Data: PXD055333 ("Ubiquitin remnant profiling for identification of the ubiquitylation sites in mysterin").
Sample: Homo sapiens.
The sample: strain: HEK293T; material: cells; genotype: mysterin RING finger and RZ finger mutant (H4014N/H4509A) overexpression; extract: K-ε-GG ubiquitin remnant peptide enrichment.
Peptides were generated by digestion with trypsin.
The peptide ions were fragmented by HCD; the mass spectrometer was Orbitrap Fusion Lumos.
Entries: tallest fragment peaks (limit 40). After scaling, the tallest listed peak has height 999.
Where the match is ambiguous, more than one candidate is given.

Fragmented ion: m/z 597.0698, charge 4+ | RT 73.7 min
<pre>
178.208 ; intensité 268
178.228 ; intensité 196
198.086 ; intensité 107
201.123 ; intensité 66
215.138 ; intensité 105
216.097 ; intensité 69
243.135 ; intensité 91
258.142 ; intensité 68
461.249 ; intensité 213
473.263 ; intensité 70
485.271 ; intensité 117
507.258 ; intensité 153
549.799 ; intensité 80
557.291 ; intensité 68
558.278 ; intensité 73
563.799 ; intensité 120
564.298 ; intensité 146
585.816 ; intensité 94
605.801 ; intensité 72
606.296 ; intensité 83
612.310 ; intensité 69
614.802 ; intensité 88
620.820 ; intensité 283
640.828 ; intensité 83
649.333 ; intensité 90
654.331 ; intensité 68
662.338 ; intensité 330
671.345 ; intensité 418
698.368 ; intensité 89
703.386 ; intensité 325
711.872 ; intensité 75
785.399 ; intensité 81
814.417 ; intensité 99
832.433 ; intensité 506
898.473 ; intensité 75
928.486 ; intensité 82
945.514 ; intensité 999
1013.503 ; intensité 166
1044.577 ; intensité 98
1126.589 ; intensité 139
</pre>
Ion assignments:
m/z 461.249: y3 +WQK
m/z 703.386: y4 +K(+114.04)
m/z 832.433: y5 +E
m/z 945.514: y6 +L
m/z 473.263: y6++
m/z 1044.577: y7 +V
m/z 243.135: b2 +LE
m/z 485.271: b3 +K(+114.04)
m/z 785.399: b5 +HY
m/z 898.473: b6 +L
m/z 1013.503: b7 +D
m/z 507.258: b7++
m/z 1126.589: b8 +I
m/z 563.799: b8++
m/z 620.820: b9++ +N
m/z 671.345: b10++ +T
m/z 258.142: y2-NH3
m/z 814.417: y5-H2O
m/z 928.486: y6-NH3
m/z 612.310: b9-NH3++
m/z 662.338: b10-H2O++
m/z 711.872: b11-H2O++
m/z 215.138: a2
m/z 198.086: int(NT-H2O)
m/z 201.123: int(TV)
m/z 216.097: int(NT)
m/z 564.298: b8++ isotope
Proposed sequence: LEK(+114.04)HYLDINTVLEK(+114.04)WQK [good]
PTMs: a diglycine remnant of ubiquitin on K3 and a diglycine remnant of ubiquitin on K14; Molecular formula: C108H169N29O32; Precursor error: +0.5 ppm; Intensity explained: 79%; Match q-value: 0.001; Protein: E3 ubiquitin-protein ligase RNF213 (RNF213, Q63HN8); Location: 3169-3185; Precursor neutral mass: 2384.250 Da; Residues the ladder does not order: L1-E2, H4-Y5, W15-K17